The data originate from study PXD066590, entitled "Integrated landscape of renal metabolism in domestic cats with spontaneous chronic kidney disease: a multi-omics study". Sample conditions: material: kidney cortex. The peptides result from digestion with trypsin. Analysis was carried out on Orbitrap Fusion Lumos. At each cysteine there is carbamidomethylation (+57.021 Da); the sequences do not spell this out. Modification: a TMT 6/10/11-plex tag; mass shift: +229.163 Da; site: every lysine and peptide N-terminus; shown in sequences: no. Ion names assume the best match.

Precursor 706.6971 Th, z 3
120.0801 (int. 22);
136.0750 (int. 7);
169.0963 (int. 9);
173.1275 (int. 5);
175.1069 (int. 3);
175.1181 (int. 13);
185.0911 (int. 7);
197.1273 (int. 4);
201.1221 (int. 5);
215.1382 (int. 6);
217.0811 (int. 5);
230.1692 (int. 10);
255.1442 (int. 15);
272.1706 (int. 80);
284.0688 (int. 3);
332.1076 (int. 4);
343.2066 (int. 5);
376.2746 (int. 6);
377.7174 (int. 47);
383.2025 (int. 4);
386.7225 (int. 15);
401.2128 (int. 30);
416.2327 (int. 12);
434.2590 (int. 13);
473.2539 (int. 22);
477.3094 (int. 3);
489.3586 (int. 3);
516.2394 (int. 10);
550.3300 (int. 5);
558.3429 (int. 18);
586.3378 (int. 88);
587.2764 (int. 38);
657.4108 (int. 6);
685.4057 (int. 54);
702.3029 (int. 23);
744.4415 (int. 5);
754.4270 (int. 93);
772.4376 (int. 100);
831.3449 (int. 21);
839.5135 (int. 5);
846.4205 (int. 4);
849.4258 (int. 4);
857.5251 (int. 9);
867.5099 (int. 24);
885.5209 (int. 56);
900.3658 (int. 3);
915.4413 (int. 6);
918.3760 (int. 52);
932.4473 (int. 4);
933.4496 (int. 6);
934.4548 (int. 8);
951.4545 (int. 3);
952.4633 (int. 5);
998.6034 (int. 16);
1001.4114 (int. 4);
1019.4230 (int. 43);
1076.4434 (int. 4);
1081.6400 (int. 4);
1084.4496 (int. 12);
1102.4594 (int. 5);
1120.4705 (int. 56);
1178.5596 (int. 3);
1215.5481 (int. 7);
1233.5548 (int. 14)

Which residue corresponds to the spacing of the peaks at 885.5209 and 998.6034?
They sit 113.0825 apart, and that matches leucine or isoleucine (L/I) (residue mass 113.0841).

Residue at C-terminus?
R, arginine.

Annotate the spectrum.
175.1181 [y1 +R]; 272.1706 [y2 +P]; 401.2128 [y3 +E]; 516.2394 [y4 +D]; 587.2764 [y5 +A]; 702.3029 [y6 +D]; 831.3449 [y7 +E]; 918.3760 [y8 +S]; 1019.4230 [y9 +T]; 1120.4705 [y10 +T]; 1233.5548 [y11 +L]; 416.2327 [b2 +AD]; 473.2539 [b3 +G]; 586.3378 [b4 +L]; 685.4057 [b5 +V]; 772.4376 [b6 +S]; 885.5209 [b7 +L]; 998.6034 [b8 +L]; 255.1442 [y2-NH3]; 383.2025 [y3-H2O]; 900.3658 [y8-H2O]; 1001.4114 [y9-H2O]; 1102.4594 [y10-H2O]; 1215.5481 [y11-H2O]; 754.4270 [b6-H2O]; 867.5099 [b7-H2O]; 1081.6400 [b9-H2O]; 558.3429 [a4]; 657.4108 [a5]; 744.4415 [a6]; 857.5251 [a7]; 173.1275 [int SL-CO]; 197.1273 [int LT-H2O]; 201.1221 [int SL]; 215.1382 [int LT]; 217.0811 [int SE]; 332.1076 [int SED]; 230.1692 [intact tag]

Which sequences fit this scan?
ADGLVSLLTTSEDADEPR
Confidence: confident, 99%
Alternatives: none found

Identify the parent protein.
Galactokinase 1 (GALK1, A0ABI8ADP9), residues 222 to 239.

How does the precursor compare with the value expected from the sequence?
Theoretical m/z 706.6970; mass error +0.2 ppm.

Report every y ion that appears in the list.
y1, y2, y3, y4, y5, y6, y7, y8, y9, y10 and y11.

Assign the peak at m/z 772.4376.
The signal at m/z 772.4376 is annotated b6: the first 6 residues (ADGLVS), charge 1+.